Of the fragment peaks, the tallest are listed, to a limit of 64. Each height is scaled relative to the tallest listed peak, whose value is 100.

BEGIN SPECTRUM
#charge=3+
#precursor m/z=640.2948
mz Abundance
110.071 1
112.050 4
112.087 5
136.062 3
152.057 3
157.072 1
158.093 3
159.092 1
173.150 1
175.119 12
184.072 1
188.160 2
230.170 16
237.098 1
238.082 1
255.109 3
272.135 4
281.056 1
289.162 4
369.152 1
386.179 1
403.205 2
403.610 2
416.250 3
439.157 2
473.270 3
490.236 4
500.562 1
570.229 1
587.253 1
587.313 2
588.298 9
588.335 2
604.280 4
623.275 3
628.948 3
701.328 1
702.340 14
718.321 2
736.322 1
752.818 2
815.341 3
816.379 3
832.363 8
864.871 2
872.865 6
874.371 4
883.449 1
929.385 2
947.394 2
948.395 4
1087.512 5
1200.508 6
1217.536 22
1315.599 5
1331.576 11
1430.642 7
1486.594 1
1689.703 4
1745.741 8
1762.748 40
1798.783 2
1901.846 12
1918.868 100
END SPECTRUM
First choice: [+229.1629]-WGNN[+0.9840]NRDNNNSNNR 0.80; alternatively [+229.1629]-WGN[+0.9840]NNRDNNNSNNR 0.15
Positional isomers that this scan does not fully resolve.
Organism: Homo sapiens
Observed mass: 1917.863 Da
Interpreted peaks, taking the likeliest candidate: 1918.868 [precursor]; 1217.536 [y(10)]; 230.170 [tag ion]; 702.340 [b(4)]; 175.119 [y(1)]; 832.363 [y(7)]; 1200.508 [y(10)-NH3]; 1315.599 [b(9)]; 1087.512 [b(7)]; 112.087 [imm R-NH3]; 490.236 [y(4)]; 604.280 [y(5)]; 272.135 [y(2)-NH3]; 289.162 [y(2)]; 473.270 [b(2)]; 815.341 [y(7)-NH3]; 158.093 [y(1)-NH3]; 416.250 [b(1)]; 816.379 [b(5)]; 947.394 [y(8)]; 718.321 [y(6)]; 587.313 [b(3)]; 929.385 [y(8)-H2O]; 403.205 [y(3)]; 159.092 [imm W]; 587.253 [y(5)-NH3]; 386.179 [y(3)-NH3]; 1486.594 [y(13)-NH3]

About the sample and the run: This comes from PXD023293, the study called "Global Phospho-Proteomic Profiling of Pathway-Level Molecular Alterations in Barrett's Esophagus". The specimen is from Homo sapiens. Recorded for this sample: material: esophageal biopsy; multiplexed: Barrett's esophagus, paired adjacent normal and non-Barrett's control biopsies. Digestion protease: trypsin. MS used: Q Exactive HF-X. Fragments with a clear isotope pattern were recalculated as singly charged ions.